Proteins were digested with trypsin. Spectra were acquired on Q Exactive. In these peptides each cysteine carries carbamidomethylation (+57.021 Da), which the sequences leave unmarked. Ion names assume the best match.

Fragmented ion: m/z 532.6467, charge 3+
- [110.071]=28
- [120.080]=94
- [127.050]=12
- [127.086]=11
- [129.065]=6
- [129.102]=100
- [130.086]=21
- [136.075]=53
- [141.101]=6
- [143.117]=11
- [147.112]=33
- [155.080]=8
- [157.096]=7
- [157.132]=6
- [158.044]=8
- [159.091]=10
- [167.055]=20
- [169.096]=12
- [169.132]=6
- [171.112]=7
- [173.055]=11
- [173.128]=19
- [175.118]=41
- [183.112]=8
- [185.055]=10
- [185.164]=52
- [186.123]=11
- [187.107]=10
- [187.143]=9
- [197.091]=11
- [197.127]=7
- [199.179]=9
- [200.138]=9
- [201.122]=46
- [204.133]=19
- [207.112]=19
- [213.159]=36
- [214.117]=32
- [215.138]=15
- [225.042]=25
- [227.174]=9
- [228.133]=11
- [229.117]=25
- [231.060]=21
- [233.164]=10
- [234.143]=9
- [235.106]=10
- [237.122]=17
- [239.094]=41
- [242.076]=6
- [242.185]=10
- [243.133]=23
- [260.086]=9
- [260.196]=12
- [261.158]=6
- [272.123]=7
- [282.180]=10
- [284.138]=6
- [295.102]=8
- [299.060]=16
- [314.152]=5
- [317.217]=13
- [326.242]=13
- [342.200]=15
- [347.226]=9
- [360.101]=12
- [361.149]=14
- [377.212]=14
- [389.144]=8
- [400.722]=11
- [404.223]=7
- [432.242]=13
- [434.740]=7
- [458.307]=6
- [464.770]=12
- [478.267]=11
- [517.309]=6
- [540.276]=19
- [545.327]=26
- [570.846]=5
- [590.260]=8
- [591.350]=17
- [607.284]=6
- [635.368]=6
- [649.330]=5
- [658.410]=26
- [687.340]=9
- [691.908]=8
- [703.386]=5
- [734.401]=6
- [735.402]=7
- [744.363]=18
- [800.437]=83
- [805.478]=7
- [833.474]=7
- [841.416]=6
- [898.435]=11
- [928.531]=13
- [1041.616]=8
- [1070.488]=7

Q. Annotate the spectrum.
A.
ion	m/z
imm W	159.091
y1	175.118
a2	186.123
b2-NH3	197.091
b2	214.117
y6^2	400.722
y3	404.223
y7^2	464.770
y4	517.309
y9^2	570.846
y10^2	635.368
y11^2	691.908
y5	703.386
y6	800.437
y7	928.531
y8	1041.616

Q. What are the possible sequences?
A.
1. VNLEVIKPWITQR: firm, 99%

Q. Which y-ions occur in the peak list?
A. y1, y3, y4, y5, y6, y7, y8, y9, y10 and y11.

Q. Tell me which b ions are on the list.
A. b2.

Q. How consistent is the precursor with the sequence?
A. The error is -0.8 ppm, given a calculated m/z of 532.6471.